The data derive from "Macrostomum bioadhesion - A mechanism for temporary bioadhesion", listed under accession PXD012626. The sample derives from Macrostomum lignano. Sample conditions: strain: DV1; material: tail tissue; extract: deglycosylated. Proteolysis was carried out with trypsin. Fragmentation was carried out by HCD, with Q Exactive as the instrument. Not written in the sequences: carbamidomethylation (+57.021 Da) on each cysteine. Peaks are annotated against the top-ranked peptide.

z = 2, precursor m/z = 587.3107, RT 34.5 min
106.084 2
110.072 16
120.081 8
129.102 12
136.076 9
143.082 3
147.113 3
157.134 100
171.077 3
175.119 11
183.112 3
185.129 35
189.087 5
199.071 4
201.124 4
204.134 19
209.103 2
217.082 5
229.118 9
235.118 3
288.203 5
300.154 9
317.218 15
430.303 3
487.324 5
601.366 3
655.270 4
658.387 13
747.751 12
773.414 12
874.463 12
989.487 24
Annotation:
ion	m/z
y1-H2O+	129.10
y1+	147.11
a2+	157.13
b2+	185.13
int. DT-CO	189.09
int. DT-H2O	199.07
int. LD-CO	201.12
y2+	204.13
int. DT	217.08
int. LD	229.12
b3+	300.15
y3+	317.22
y4+	430.30
y5+	487.32
y6+	601.37
y7+	658.39
y8+	773.41
y9+	874.46
y10+	989.49
Top hit: ALDTDGNGLLGK
Assignment confidence: almost certain
Modified residues: none
Monoisotopic mass: 1172.6037 Da
Backbone bonds with an ion: 10 of 11
Neutral mass: 1172.607 Da
Residues the ladder does not order: A1-L2